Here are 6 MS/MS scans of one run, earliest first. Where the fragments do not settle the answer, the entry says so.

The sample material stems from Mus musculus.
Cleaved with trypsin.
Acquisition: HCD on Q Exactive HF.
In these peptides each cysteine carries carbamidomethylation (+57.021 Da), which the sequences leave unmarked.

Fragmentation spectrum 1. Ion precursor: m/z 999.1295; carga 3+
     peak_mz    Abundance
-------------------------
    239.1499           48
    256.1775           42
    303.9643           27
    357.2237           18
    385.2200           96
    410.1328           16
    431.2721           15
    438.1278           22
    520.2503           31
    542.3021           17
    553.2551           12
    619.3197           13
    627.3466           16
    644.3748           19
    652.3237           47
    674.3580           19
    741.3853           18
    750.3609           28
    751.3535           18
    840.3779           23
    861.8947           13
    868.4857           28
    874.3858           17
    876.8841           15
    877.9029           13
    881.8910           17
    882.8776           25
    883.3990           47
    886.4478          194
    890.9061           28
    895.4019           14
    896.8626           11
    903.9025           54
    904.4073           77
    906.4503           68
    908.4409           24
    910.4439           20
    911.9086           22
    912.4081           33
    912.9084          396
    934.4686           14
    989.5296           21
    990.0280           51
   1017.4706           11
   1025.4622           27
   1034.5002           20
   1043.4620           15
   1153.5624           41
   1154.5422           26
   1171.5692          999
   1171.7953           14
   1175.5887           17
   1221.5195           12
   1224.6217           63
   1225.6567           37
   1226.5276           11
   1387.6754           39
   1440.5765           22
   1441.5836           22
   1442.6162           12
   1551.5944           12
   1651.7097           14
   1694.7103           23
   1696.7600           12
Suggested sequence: unassigned

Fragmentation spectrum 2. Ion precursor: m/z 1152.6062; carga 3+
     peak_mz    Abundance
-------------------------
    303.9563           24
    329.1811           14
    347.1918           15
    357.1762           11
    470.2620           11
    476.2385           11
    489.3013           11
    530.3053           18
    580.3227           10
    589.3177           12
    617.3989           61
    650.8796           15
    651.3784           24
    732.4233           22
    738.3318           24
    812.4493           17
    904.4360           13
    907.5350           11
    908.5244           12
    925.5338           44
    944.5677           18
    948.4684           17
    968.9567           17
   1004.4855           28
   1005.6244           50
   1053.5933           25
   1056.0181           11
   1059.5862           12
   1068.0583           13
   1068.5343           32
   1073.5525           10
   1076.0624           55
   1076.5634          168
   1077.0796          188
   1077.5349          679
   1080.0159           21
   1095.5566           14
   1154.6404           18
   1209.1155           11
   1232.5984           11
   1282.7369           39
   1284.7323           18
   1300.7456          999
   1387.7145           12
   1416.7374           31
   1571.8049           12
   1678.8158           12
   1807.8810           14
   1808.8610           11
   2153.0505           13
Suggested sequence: no reliable match

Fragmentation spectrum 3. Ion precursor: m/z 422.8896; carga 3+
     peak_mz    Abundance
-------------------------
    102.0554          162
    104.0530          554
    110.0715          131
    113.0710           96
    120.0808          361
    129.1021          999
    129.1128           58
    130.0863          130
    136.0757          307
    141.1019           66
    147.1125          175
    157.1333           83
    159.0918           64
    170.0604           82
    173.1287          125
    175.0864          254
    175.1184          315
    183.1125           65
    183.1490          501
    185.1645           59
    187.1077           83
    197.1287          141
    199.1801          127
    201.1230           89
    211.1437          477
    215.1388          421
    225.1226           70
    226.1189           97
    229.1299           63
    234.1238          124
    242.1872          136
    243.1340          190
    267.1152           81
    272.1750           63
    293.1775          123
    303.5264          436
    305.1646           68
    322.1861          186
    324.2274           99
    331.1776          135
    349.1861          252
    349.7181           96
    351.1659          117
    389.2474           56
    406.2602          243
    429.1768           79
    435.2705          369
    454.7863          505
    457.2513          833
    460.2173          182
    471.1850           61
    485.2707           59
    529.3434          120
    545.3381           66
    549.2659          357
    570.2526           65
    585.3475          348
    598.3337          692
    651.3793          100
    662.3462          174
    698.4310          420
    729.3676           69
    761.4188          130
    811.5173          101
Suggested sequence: no peptide assigned

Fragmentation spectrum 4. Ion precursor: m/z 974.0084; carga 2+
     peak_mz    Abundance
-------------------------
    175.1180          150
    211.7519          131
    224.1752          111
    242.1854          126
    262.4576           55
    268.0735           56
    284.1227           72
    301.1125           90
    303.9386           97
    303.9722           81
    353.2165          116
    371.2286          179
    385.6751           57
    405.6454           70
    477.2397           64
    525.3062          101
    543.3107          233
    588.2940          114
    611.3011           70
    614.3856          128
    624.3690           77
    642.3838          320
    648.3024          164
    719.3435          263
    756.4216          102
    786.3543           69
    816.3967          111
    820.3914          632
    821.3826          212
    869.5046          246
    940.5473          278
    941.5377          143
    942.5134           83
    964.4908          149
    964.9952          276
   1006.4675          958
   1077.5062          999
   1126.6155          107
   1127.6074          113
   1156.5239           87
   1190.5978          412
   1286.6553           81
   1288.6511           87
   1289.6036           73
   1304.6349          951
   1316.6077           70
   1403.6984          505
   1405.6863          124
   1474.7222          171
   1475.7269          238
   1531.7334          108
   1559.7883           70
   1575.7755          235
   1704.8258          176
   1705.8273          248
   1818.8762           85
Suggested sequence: no confident match

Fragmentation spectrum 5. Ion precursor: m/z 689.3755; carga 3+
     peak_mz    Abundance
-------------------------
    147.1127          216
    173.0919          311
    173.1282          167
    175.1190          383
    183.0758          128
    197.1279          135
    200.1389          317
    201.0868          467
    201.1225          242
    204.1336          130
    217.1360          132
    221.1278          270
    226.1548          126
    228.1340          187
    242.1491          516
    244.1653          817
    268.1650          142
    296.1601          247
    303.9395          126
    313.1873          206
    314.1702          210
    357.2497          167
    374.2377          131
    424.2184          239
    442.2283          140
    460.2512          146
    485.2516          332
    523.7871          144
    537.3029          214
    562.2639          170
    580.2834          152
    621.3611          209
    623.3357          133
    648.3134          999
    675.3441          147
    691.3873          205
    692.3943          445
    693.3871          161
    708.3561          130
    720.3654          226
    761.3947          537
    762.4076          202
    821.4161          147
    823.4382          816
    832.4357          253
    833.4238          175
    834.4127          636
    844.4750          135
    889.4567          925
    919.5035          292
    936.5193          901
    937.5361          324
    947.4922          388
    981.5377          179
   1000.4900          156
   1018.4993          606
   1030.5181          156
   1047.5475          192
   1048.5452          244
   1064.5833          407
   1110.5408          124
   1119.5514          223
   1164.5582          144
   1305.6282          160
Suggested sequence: no peptide assigned
Some peaks fit a peptide that may have been co-isolated: TSFRVENLTEGAIYYFR, charge 3, m/z 689.35; its peaks: y1 175.1190, y3 485.2516, y4 648.3134, b6 720.3654, y5 761.3947, y6 832.4357, b7 834.4127, y7 889.4567, b8 947.4922, y8 1018.4993, b9 1048.5452, y9 1119.5514

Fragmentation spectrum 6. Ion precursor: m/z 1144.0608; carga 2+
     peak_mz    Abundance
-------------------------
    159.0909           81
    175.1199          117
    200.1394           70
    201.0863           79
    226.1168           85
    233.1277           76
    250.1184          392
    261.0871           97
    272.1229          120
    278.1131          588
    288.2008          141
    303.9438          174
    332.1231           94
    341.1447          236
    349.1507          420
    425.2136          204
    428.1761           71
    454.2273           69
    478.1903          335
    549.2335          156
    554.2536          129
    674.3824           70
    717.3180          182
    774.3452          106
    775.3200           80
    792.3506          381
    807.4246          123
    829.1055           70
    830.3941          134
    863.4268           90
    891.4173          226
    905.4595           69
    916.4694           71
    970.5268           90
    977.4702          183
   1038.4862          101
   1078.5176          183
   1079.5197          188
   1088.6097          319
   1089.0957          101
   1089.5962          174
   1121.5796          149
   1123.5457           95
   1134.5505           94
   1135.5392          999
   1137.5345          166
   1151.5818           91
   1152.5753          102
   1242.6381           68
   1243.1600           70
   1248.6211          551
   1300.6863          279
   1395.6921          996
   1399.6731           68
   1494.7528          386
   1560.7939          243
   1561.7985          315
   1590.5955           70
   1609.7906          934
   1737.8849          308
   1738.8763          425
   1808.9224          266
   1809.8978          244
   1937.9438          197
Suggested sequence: unidentified